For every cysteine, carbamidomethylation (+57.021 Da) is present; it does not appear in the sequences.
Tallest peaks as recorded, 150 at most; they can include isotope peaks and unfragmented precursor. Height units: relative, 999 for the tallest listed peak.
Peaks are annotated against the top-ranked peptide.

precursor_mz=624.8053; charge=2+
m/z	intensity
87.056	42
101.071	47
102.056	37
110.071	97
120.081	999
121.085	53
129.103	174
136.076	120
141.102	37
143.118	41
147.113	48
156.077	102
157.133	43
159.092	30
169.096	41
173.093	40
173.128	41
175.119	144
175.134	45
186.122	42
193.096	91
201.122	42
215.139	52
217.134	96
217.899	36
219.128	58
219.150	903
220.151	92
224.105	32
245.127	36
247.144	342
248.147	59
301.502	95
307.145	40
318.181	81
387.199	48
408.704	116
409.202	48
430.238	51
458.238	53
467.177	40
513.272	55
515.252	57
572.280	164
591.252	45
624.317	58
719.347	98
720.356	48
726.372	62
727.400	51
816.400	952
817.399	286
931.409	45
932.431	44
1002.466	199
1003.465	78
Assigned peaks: 102.056 immonium E, 120.081 immonium F, 121.085 immonium F M+1, 175.119 y1+, 217.134 internal-PF-CO, 219.150 a2+, 220.151 a2+ M+1, 245.127 internal-PF, 247.144 b2+, 248.147 b2+ M+1, 318.181 b3+, 408.704 y8++, 409.202 y8++ M+1, 458.238 y4+, 515.252 y5+, 572.280 y6+, 719.347 y7+, 720.356 y7+ M+1, 816.400 y8+, 817.399 y8+ M+1, 1002.466 y10+, 1003.465 y10+ M+1
Proposed peptides:
  FVADPFGGPGER 0.99
PTMs: none
Theoretical neutral mass: 1247.5935 Da
Precursor error: +2.0 ppm
Share of listed intensity explained: 72%
Bond coverage: 8 of 11
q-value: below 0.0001
Source protein: Amino acid adenylation domain-containing protein (OGH68_30815, A0ABY6IFC3)
Organism: Streptomyces peucetius
Residues the ladder does not order: F1-V2, P9-E11

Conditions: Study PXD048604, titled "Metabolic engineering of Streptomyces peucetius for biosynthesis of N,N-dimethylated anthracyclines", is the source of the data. Sample origin: Streptomyces peucetius subsp. caesius. The peptides result from digestion with trypsin. Run on Q Exactive HF, fragmented with HCD.